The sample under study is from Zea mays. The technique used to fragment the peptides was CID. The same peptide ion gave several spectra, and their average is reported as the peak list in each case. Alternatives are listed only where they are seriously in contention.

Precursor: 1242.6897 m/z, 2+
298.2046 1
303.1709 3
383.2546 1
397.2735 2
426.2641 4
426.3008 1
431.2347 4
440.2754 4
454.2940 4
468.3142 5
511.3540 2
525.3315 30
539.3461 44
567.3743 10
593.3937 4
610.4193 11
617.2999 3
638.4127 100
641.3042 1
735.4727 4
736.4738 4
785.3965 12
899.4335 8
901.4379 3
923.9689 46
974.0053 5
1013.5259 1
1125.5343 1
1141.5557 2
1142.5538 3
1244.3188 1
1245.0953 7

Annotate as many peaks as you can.
303.1709 y2, 431.2347 y3, 617.2999 y4, 785.3965 y6, 899.4335 y7, 1141.5557 y9, 923.9689 y16^2+, 397.2735 b4, 468.3142 b5, 539.3461 b6, 638.4127 b7, 735.4727 b8, 511.3540 a6, 610.4193 a7, 298.2046 LAI internal, 1142.5538 y9 M+1

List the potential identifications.
VLAIAAVPPAVNQVELNPAWQQR, 99%